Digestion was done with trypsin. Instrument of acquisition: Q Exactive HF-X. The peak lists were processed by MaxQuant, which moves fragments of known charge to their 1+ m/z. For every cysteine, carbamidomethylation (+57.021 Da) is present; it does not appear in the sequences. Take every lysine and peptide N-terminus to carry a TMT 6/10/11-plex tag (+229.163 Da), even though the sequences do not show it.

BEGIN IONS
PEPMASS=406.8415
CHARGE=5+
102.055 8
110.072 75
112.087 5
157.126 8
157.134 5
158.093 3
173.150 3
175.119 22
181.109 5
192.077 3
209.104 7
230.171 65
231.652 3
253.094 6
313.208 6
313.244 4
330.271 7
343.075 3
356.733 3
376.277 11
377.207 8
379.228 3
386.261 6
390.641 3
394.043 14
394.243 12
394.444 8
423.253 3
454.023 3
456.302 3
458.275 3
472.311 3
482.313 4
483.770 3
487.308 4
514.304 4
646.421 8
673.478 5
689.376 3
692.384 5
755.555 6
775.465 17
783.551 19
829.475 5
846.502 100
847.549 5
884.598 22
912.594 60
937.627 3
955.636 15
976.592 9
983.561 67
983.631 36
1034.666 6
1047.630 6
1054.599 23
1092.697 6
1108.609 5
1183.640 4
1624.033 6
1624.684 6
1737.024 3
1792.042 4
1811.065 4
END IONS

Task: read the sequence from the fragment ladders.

Precursor m/z = 406.8415, charge = 5+, neutral mass = 2029.171 Da.

Take water plus a proton (19.018) as the start and read the y series from the C-terminus:
y1 175.119: +156.101 = R
y3 646.421: +471.302 = tentatively K(+229.16) + N, order unknown
y4 775.465: +129.044 = E
y5 846.502: +71.037 = A
y6 983.561: +137.059 = H
y7 1054.599: +71.038 = A
y8 1183.640: +129.041 = E
From the final y ion to the full peptide (MH+): 846.54 = residues left unassigned

b series, reading in from the N-terminus, initial value a proton (1.007):
b1 377.207: +376.200 = M(+15.99) with the terminal +229.16
b3 847.549: +470.342 = tentatively K(+229.16) + L/I, order unknown
b4 976.592: +129.043 = E
b5 1047.630: +71.038 = A

Reading, N- to C-terminus: M(+15.99)[470.342 Da]EAHAE[471.302 Da]R (unresolved stretches are given as masses).

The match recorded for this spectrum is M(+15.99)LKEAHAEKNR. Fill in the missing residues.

LK(+229.16) accounts for the 470.342 gap (calc. 470.342).
K(+229.16)N accounts for the 471.302 gap (calc. 471.301).
The whole peptide comes to 2029.171 Da, against 2029.171 measured.

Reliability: almost certain
Marked peaks: y(1)+ (175.119), y(3)+ (646.421), y(4)+ (775.465), y(5)+ (846.502), y(6)+ (983.561), y(7)+ (1054.599), y(8)+ (1183.640), y(9)+++ (514.304), b(1)+ (377.207), b(3)+ (847.549), b(4)+ (976.592), b(5)+ (1047.630), y(1)-NH3+ (158.093), y(4)-H2O++ (379.228), y(5)-NH3+ (829.475), y(6)-NH3++ (483.770), b(3)-CH4SO+ (783.551), b(4)-CH4SO+ (912.594), b(5)-CH4SO+ (983.631), precursor-CH4SO^5 (394.043), internal AH-CO (181.109), internal AH (209.104), internal KN (472.311), internal KE (487.308), imm E (102.055), imm H (110.072), imm R-NH3 (112.087), whole tag (230.171), precursor-CH4SO^5 isotope (394.243), precursor-CH4SO^5 2nd isotope (394.444)